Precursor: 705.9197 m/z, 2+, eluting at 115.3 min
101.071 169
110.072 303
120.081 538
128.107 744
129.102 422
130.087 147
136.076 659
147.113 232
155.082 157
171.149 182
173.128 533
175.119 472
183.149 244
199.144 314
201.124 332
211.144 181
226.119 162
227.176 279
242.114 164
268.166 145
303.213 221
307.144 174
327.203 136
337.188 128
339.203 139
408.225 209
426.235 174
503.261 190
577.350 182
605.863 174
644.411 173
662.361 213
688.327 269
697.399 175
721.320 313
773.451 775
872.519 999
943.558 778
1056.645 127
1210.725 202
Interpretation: LSGPLAVEEVLKR
Confidence in the match: 0.99
Mods: none
Molecular formula: C63H111N17O19
Monoisotopic mass: 1409.8242 Da
Mass error: +0.4 ppm
Explained intensity: 52%
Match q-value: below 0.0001
Protein match: [F-actin]-monooxygenase MICAL3 (Mical3, Q8CJ19)
Location: 1306-1318
Measured neutral mass: 1409.825 Da
Stretches of unproven order: L1-S2, E9-L11
Assigned peaks:
mz,ion
155.08,internal-GP
173.13,a2
175.12,y1
183.15,internal-PL-CO
201.12,b2
211.14,internal-PL
242.11,internal-SGP
268.17,internal-GPL
303.21,y2
337.19,b4-H2O
339.20,internal-GPLA
577.35,y10^2
605.86,y11^2
644.41,y5
697.40,precursor-NH3^2
773.45,y6
872.52,y7
943.56,y8
1056.65,y9
1210.73,y11

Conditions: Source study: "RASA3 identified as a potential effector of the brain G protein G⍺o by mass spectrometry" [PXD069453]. The sample comes from Mus musculus. Recorded for this sample: material: whole brain lysate immunoprecipitate; treatment: control IgG IP; extract: gel plug in-gel tryptic digest. The digesting enzyme was trypsin. Instrument | Q Exactive Plus.